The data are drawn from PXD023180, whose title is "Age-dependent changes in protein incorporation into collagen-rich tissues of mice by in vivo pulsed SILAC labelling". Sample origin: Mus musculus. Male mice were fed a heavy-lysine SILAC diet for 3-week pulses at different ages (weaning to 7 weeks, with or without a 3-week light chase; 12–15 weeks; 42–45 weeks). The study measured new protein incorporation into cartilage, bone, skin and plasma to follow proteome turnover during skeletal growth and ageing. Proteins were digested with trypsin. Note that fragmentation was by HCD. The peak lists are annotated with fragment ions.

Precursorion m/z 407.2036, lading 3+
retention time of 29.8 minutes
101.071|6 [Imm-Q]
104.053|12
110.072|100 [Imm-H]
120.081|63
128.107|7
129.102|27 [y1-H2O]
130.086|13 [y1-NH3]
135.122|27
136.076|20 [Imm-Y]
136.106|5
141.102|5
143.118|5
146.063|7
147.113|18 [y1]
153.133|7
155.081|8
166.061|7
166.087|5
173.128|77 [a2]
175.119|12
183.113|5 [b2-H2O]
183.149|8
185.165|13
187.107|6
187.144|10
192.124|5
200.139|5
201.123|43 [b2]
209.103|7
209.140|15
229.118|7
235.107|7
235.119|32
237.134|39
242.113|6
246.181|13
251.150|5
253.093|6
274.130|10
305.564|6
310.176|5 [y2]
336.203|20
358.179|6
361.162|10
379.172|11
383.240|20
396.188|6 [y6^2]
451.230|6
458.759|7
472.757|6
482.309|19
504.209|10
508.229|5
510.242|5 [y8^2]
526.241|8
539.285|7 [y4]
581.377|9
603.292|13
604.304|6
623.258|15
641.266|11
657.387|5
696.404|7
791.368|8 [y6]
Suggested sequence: SIDIDHTQYK 99%
Chemical formula: C53H82N14O19
Theoretical neutral mass: 1218.5881 Da
Precursor mass error: +0.7 ppm
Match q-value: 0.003